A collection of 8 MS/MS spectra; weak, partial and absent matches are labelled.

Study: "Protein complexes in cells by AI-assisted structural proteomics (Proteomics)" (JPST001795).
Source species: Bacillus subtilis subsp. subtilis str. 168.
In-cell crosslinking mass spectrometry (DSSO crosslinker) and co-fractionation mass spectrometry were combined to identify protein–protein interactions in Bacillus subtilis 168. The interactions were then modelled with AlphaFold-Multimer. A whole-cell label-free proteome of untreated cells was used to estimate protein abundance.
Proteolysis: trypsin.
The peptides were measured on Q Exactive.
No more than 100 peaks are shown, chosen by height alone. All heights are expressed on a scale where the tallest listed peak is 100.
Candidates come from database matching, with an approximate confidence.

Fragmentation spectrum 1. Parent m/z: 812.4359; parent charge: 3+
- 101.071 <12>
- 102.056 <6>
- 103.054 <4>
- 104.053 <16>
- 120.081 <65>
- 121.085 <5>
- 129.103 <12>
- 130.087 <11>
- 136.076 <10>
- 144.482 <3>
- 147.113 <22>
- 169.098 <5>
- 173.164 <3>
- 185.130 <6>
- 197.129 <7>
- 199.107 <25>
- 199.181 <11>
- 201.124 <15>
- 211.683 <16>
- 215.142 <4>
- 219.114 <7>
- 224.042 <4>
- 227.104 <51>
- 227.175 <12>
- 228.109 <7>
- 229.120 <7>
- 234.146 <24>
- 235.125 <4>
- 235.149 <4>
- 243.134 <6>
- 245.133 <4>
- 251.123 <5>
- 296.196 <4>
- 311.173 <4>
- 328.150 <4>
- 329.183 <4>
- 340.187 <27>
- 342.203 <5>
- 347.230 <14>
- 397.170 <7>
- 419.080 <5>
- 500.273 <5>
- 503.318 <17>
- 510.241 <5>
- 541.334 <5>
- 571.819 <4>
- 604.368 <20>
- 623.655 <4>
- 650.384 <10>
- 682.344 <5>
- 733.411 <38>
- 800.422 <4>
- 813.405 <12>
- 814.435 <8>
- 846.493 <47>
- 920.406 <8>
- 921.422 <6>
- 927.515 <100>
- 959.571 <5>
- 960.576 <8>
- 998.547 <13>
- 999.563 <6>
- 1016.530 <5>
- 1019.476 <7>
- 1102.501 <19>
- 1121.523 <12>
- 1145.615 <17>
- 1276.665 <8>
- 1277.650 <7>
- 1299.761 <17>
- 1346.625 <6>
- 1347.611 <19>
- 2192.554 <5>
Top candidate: not identified

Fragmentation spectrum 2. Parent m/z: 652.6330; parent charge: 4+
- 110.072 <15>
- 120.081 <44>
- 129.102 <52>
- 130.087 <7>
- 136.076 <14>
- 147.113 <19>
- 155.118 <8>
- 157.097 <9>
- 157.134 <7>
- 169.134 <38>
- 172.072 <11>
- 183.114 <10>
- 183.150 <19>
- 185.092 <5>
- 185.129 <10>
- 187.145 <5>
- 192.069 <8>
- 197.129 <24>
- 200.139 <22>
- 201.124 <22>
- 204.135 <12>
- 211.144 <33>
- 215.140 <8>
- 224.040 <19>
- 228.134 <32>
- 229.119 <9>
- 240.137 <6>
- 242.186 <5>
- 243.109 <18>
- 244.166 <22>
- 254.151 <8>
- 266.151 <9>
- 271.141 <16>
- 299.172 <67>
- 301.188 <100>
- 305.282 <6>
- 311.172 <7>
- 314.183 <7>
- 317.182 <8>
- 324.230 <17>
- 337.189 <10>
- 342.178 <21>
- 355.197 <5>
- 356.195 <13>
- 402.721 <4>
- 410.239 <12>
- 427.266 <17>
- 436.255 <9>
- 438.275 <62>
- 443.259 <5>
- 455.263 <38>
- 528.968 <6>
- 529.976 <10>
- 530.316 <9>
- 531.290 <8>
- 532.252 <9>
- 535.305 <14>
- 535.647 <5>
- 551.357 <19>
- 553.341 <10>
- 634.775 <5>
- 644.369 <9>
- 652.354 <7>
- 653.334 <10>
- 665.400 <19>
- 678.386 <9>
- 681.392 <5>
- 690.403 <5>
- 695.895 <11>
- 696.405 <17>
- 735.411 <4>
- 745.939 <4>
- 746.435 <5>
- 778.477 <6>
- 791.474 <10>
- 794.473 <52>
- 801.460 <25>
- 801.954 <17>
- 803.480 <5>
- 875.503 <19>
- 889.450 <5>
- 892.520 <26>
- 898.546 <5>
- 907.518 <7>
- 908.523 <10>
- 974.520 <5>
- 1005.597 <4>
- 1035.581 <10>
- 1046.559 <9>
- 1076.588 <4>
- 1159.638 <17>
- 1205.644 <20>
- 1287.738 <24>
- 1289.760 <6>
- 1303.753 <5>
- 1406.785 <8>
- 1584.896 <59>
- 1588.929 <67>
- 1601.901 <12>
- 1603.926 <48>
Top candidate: unassigned

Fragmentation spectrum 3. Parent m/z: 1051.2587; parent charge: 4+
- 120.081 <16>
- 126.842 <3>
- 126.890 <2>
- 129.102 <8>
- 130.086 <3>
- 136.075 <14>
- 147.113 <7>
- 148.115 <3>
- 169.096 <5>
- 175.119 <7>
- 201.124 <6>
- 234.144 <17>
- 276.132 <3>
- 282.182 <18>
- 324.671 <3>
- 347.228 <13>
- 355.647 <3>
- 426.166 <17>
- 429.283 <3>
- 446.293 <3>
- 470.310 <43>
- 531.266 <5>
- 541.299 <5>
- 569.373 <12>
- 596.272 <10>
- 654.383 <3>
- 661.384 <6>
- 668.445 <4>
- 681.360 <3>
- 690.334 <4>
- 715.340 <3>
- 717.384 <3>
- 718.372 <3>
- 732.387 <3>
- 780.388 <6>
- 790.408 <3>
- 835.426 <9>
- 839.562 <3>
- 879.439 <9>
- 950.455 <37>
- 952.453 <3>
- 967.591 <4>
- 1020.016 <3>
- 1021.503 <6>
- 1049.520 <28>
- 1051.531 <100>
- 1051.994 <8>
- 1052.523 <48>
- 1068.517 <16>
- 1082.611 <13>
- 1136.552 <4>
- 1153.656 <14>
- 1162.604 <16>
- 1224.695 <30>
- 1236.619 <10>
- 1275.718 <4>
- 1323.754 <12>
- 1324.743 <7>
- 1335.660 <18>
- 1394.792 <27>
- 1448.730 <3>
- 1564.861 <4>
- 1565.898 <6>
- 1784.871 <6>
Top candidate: VTVIGC[+71.0371]YGGFPAANEATSGYLFQSGDYSLLVDC[+71.0371]GSAVLSK (strong)
Annotated peaks: 950.455 y9, 1049.520 y10, 282.182 b3-H2O, 234.144 y2, 1068.517 b10, 1162.604 y11, 120.081 F immonium, 136.075 Y immonium, 347.228 y3, 1236.619 b12, 835.426 y8, 129.102 y1-H2O, 147.113 y1, 201.124 b2, 1021.503 y19-H2O++, 1784.871 y17, 661.384 y7, 169.096 internal PA, 1275.718 y12, 276.132 internal FQ, 446.293 y4, 130.086 y1-NH3

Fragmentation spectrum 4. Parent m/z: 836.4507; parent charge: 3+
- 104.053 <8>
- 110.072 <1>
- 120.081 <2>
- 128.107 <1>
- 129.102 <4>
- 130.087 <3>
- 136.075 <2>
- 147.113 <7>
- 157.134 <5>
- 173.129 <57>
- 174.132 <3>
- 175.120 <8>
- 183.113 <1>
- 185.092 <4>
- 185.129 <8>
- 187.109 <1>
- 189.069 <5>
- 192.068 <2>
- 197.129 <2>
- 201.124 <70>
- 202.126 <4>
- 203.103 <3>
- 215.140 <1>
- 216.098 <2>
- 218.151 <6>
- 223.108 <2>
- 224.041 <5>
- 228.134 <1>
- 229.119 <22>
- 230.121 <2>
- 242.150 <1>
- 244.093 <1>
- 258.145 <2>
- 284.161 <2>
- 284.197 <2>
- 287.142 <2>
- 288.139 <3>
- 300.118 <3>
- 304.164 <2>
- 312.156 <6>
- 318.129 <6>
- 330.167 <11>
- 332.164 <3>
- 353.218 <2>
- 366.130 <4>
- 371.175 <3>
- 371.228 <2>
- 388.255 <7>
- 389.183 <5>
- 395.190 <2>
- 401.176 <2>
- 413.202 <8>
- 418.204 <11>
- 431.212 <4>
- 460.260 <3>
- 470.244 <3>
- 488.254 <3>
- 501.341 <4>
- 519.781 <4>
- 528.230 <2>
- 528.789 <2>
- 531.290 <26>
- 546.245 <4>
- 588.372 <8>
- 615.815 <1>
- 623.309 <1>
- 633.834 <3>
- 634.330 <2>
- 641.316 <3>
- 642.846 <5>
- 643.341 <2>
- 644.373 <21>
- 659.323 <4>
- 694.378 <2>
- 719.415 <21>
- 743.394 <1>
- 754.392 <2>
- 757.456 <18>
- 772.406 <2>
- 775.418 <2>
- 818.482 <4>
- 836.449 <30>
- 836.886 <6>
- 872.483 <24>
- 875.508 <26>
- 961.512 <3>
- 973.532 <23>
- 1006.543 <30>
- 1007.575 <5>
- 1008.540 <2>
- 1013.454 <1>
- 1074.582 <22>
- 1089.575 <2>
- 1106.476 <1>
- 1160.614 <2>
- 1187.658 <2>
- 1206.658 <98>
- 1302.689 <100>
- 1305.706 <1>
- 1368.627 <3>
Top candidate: unknown

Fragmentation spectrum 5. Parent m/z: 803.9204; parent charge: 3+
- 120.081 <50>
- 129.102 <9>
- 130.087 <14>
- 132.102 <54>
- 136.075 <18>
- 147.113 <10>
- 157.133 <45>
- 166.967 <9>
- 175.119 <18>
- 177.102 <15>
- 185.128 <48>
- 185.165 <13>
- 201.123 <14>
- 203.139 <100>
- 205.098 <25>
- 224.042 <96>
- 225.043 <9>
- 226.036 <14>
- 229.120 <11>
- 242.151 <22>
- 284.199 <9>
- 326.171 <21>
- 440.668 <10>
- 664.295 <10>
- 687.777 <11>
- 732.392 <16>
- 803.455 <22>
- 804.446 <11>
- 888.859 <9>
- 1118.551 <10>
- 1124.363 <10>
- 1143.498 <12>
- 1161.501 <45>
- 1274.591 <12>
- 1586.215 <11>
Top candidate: no peptide assigned

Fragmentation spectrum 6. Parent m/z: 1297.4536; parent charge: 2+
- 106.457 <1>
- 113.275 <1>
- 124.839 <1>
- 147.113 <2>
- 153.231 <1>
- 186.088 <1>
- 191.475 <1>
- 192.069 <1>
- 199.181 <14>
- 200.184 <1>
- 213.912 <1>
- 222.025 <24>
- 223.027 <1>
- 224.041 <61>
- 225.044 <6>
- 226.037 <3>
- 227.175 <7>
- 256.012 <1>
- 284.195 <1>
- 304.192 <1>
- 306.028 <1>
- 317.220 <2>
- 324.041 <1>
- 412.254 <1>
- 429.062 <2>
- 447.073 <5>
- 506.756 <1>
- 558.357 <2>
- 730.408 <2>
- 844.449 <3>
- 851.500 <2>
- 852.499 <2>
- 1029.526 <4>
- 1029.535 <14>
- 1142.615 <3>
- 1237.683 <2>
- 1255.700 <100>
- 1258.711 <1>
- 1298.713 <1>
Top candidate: unassigned

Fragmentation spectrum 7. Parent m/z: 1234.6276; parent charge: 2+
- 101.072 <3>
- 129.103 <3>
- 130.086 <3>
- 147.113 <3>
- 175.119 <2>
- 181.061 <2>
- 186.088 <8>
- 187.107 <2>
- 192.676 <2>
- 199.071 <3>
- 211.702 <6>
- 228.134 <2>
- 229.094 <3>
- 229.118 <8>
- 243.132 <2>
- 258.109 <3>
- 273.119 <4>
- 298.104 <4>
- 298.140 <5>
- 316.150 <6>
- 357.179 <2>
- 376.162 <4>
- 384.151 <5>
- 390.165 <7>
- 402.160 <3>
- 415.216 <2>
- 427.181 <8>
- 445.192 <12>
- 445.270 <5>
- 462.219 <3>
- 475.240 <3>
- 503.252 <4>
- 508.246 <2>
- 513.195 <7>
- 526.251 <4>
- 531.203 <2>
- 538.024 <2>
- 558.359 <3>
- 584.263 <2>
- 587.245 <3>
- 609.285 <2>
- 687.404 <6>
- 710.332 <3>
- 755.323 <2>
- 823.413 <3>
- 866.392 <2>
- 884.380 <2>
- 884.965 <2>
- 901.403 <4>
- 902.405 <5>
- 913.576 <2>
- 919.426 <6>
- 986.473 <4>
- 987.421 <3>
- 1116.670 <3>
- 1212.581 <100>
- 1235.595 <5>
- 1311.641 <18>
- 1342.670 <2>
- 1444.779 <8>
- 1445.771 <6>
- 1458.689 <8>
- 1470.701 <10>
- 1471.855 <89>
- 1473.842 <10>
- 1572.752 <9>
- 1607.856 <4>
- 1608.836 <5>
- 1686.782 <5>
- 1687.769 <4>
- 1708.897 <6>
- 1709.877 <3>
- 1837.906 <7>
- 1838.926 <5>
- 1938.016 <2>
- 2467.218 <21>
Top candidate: no confident match

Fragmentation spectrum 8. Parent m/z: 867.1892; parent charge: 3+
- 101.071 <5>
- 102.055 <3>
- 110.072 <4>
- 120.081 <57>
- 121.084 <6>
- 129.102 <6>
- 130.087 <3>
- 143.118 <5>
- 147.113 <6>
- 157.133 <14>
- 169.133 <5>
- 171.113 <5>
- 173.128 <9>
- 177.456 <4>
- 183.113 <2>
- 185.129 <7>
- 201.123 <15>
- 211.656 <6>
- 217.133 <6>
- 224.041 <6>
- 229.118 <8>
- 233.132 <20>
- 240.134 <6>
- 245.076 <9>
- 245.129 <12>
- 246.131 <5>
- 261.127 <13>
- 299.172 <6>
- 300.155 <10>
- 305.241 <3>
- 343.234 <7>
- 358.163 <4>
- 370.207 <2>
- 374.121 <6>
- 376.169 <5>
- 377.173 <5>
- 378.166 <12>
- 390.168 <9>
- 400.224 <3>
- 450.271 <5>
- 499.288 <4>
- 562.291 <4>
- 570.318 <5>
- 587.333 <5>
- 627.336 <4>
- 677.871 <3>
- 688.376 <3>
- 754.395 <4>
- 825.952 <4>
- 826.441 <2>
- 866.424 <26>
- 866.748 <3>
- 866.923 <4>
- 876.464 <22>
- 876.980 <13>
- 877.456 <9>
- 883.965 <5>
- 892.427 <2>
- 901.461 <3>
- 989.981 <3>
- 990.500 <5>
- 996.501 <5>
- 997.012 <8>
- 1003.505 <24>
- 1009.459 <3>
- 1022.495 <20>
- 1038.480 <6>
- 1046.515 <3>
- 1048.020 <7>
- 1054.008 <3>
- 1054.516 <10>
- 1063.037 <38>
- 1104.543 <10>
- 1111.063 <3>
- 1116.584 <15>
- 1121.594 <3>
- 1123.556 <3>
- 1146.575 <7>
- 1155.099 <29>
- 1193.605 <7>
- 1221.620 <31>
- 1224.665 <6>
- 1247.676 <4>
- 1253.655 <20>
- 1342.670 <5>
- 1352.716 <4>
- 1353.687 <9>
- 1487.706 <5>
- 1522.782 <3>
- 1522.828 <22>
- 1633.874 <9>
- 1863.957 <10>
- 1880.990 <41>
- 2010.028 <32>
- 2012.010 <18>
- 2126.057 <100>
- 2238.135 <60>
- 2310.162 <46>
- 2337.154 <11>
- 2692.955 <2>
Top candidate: no reliable match